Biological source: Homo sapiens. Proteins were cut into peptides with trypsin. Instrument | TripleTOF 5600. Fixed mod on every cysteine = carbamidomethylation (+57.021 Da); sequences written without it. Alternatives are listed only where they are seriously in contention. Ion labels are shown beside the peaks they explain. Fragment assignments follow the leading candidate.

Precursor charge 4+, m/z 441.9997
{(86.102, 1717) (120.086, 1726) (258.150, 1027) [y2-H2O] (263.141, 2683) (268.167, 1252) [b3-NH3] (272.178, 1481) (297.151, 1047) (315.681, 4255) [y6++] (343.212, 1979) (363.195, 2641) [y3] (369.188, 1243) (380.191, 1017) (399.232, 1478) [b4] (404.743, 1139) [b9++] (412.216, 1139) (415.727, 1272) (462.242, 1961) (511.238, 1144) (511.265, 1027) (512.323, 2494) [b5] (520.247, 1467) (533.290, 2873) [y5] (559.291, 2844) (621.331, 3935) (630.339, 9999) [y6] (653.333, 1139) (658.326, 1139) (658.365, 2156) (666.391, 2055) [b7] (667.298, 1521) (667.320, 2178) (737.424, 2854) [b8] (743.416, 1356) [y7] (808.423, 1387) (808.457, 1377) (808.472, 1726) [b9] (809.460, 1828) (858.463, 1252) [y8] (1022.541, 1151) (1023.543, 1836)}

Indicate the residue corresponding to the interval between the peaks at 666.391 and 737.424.
With a residue mass of 71.037, alanine (A) matches the gap of 71.033.

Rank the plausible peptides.
- KGVNLPGAAVDLPAVSEK (0.99)

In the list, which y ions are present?
y3, y5, y6, y7 and y8.

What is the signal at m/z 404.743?
The ion b9++ gives the peak at m/z 404.743; it corresponds to the first 9 residues (KGVNLPGAA), charge 2+.